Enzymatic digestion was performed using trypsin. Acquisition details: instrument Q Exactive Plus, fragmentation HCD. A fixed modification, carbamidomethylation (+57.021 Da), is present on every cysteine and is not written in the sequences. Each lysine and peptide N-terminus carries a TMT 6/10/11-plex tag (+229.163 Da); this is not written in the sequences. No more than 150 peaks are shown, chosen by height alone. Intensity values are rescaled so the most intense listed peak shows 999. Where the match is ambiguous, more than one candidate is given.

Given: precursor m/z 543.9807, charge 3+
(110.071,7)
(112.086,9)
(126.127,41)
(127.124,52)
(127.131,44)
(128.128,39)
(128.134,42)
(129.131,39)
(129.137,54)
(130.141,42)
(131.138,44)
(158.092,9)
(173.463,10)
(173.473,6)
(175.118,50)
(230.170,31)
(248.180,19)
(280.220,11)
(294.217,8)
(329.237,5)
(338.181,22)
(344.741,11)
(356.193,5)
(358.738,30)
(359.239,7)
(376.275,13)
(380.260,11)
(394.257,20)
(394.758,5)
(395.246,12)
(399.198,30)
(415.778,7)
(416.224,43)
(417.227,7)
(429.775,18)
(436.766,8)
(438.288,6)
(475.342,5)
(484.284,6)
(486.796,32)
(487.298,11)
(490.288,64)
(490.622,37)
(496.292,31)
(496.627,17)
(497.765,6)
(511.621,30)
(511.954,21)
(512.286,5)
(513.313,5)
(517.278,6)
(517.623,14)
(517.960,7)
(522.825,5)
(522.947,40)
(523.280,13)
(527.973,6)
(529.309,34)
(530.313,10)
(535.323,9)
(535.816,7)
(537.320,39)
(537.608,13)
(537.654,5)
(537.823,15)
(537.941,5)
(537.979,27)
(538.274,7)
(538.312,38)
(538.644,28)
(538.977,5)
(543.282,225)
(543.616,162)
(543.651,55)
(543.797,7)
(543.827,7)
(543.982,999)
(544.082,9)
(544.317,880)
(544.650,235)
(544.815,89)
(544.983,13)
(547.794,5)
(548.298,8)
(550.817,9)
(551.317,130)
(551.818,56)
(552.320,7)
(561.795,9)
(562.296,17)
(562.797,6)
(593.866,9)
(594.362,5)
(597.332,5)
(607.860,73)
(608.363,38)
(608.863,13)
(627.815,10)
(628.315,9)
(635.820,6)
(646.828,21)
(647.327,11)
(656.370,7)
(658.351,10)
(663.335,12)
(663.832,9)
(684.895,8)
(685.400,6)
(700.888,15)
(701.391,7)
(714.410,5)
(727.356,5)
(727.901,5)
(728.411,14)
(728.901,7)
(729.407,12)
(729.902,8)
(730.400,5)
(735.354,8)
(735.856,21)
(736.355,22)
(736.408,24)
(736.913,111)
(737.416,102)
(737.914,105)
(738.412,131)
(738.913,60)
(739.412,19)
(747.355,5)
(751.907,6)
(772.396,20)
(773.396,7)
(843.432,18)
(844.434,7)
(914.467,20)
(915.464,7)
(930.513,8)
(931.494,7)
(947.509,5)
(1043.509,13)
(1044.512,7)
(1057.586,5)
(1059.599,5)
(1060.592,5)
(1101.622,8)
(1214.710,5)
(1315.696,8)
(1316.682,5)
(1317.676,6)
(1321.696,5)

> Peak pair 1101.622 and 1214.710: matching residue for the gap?
For a gap of 113.088, the match is leucine or isoleucine (L/I), with residue mass 113.084.

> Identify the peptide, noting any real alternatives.
KEAANELPGSR
Est. probability: 0.99

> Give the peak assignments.
  175.118 y1
  416.224 y4
  529.309 y5
  658.351 y6
  772.396 y7
  843.432 y8
  914.467 y9
  1043.509 y10
  294.217 b1++
  358.738 b2++
  394.257 b3++
  429.775 b4++
  486.796 b5++
  1101.622 b6
  551.317 b6++
  1214.710 b7
  607.860 b7++
  684.895 b9++
  728.411 b10++
  158.092 y1-NH3
  399.198 y4-NH3
  537.979 precursor-H2O+++
  543.982 precursor+++
  112.086 imm R-NH3
  230.170 cleaved tag
  126.127 tag reporter
  127.124 tag reporter
  127.131 tag reporter
  128.128 tag reporter
  128.134 tag reporter
  129.131 tag reporter
  129.137 tag reporter
  130.141 tag reporter
  131.138 tag reporter
  359.239 b2++ 13C
  394.758 b3++ 13C
  417.227 y4 13C
  487.298 b5++ 13C
  530.313 y5 13C
  538.312 precursor-H2O+++ 13C
  538.644 precursor-H2O+++ 13C2
  538.977 precursor-H2O+++ 13C3
  544.317 precursor+++ 13C
  544.650 precursor+++ 13C2
  544.983 precursor+++ 13C3
  551.818 b6++ 13C
  552.320 b6++ 13C2
  608.363 b7++ 13C
  608.863 b7++ 13C2
  685.400 b9++ 13C
  773.396 y7 13C
  844.434 y8 13C
  915.464 y9 13C
  1044.512 y10 13C

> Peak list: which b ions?
b1, b2, b3, b4, b5, b6, b7, b9 and b10.

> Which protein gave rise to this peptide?
DENN domain-containing protein (CTHT_0008730, G0S048, Chaetomium thermophilum), residues 519 to 529.